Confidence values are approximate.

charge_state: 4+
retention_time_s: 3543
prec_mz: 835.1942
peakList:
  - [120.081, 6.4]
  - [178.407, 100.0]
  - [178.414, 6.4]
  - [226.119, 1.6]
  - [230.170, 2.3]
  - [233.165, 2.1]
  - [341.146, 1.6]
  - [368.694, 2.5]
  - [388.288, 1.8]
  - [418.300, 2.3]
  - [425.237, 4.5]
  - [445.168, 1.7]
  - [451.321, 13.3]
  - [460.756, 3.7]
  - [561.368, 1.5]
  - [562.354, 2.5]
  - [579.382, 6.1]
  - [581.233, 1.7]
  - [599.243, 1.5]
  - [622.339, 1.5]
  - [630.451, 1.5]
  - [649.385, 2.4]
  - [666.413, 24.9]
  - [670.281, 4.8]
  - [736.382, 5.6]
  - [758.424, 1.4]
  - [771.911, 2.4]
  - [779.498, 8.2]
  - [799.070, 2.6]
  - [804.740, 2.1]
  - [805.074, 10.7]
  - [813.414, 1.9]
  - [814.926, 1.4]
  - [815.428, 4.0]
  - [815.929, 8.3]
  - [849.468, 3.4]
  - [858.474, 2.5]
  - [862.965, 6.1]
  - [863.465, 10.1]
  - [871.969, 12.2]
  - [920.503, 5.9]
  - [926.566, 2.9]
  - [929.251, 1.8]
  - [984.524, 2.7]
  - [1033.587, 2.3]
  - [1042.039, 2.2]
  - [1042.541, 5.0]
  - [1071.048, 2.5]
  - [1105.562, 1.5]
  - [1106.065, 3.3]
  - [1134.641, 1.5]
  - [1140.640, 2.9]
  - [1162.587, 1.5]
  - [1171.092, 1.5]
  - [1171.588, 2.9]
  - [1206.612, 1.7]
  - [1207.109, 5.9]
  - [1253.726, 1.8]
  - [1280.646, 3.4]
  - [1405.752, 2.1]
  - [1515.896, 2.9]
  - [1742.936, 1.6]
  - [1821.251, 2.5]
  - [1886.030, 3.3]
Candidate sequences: {"(+304.21)-TSENLALTGVDHSLPQDGSNAFISQK(+304.21)": "99%"}
Elemental formula: C132[13C]14H235N35[15N]4O49 | Calculated mass: 3336.7447 Da | Precursor mass error: +0.9 ppm | Matched intensity: 43% | Backbone bonds with an ion: 18 of 25 | Protein match: Cyclin-T1 (CCNT1, O60563) | Species: Homo sapiens | Precursor neutral mass: 3336.748 Da | Order not fixed by the main ion series: T1-E3, G9-D11, P15-Q16, G18-N20
Peak identities: 451.321 y1; 579.382 y2; 666.413 y3; 779.498 y4; 926.566 y5; 622.339 b3; 736.382 b4; 849.468 b5; 920.503 b6; 1033.587 b7; 1134.641 b8; 1405.752 b11; 771.911 b12 2+; 815.428 b13 2+; 1742.936 b14; 871.969 b14 2+; 984.524 b16 2+; 1042.039 b17 2+; 1171.092 b20 2+; 1206.612 b21 2+; 561.368 y2-H2O; 562.354 y2-NH3; 649.385 y3-NH3; 862.965 b14-H2O 2+; 1105.562 b19-NH3 2+; 341.146 internal PQD; 599.243 internal PQDGSN; 120.081 imm(F); 863.465 b14-H2O 2+ isotope; 1042.541 b17 2+ isotope; 1106.065 b19-NH3 2+ isotope; 1171.588 b20 2+ isotope

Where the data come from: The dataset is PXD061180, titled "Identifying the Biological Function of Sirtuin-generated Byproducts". In terms of species, the sample is from Homo sapiens. Conditions of this sample: strain: HCT116; material: cell lysate; extract: soluble fraction after 48-58 °C heat gradient; multiplexed treatments: water control, O-acetyl-ADP-ribose, ADP-ribose, nicotinamide, NAD, AMP (1 mM each). Digestion enzyme: trypsin. Fragment spectra were generated by HCD and measured on Orbitrap Fusion Lumos.